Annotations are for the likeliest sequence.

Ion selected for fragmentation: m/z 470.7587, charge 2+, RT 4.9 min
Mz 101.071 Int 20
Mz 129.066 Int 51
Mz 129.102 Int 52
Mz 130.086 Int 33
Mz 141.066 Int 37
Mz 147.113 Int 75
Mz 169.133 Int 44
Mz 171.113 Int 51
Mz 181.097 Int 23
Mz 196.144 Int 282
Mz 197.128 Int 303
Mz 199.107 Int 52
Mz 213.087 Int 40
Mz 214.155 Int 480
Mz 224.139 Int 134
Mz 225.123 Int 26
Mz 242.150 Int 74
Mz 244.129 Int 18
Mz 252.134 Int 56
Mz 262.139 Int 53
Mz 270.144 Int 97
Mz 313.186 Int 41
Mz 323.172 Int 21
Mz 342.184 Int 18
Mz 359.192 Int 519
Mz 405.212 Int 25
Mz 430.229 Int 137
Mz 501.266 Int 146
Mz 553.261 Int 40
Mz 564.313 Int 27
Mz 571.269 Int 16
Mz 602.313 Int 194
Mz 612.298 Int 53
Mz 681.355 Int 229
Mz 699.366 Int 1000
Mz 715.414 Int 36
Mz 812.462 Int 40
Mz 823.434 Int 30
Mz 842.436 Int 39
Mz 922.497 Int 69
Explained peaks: y1 +K = 147.113, y2 +D = 262.139, y3 +P = 359.192, y4 +A = 430.229, y5 +A = 501.266, y6 +T = 602.313, y7 +P = 699.366, b2 +QL = 242.150, y1-18 = 129.102, y1-17 = 130.086, y2-18 = 244.129, y7-18 = 681.355, b2-18 = 224.139, b2-17 = 225.123, b6-18 = 564.313, a1 = 101.071, a2 = 214.155, internal PT-28 = 171.113, internal PT-18 = 181.097, internal PT = 199.107, internal PD = 213.087, internal PTA-18 = 252.134, internal PTA = 270.144, internal PTAAPD = 553.261
Ranked matches:
1. QLPTAAPDK	99%
Mods: none
Elemental formula: C41H69N11O14
Bond coverage: 7 of 8
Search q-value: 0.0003
Observed mass: 939.503 Da

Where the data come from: Proteins were proteolysed with trypsin. MS/MS acquired on Orbitrap Fusion Lumos.